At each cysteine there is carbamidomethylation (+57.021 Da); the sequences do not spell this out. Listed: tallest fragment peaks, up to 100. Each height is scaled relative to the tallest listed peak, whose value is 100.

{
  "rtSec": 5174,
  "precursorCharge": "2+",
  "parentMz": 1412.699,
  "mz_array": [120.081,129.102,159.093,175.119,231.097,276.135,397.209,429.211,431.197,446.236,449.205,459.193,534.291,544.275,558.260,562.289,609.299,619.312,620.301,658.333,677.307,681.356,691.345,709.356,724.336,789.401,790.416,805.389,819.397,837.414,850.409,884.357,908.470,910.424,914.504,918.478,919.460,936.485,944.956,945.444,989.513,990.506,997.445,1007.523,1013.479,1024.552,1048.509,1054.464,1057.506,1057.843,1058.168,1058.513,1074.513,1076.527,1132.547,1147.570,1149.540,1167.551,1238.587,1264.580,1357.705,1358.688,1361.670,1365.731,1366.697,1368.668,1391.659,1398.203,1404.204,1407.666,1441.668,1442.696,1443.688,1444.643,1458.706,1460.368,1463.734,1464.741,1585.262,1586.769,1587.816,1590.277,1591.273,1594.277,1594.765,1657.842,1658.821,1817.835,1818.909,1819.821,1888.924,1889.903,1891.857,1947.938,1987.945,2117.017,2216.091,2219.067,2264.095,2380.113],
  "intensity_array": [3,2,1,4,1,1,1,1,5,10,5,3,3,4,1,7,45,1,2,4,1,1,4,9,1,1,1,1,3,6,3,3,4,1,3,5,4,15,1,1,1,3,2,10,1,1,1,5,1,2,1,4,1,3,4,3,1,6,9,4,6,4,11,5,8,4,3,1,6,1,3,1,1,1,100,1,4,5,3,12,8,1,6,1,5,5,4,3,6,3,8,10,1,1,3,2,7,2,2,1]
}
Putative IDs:
1. AFTELFQVACAKPPPLGLCDYPSSR - 0.99
Modified residues: only the fixed ones
Chemical formula: C127H194N32O37S2
Calculated mass: 2823.3724 Da
Backbone bonds with an ion: 18 of 24
From protein: Tubulin--tyrosine ligase-like protein 12 (TTLL12, Q14166)
Protein positions: 554-578
Species: Homo sapiens
Observed mass: 2823.383 Da
Stretches of unproven order: A1-E4, P22-S24
Peaks accounted for:
imm F 120.08
y1 175.12
int TE 231.10
int FQ 276.14
y4-NH3 429.21
b4-H2O 431.20
y4 446.24
b4 449.21
a5 534.29
b5-H2O 544.28
b5 562.29
y5 609.30
b6-H2O 691.35
b6 709.36
y6 724.34
b7-H2O 819.40
b7 837.41
y7 884.36
b8-H2O 918.48
b8-NH3 919.46
b8 936.49
y17++ 944.96
b9-H2O 989.51
b9-NH3 990.51
y8 997.45
b9 1007.52
y9 1054.46
y19++ 1058.51
b10-H2O 1149.54
b10 1167.55
b11 1238.59
b12 1366.70
y24-NH3++ 1368.67
y13-NH3 1441.67
y13 1458.71
b13 1463.73
b13 isotope 1464.74
b15 1657.84
y17 1888.92
b20 2216.09

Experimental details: Organism: Homo sapiens. Experimental condition: extract: whole proteome; method: triplex SILAC (light/medium/heavy), basic reversed-phase fractionation, Q Exactive; silac mix: light DMSO, medium lenalidomide 1 uM, heavy lenalidomide 10 uM; fraction: 07. Digestion enzyme: trypsin. Precursors were fragmented using HCD.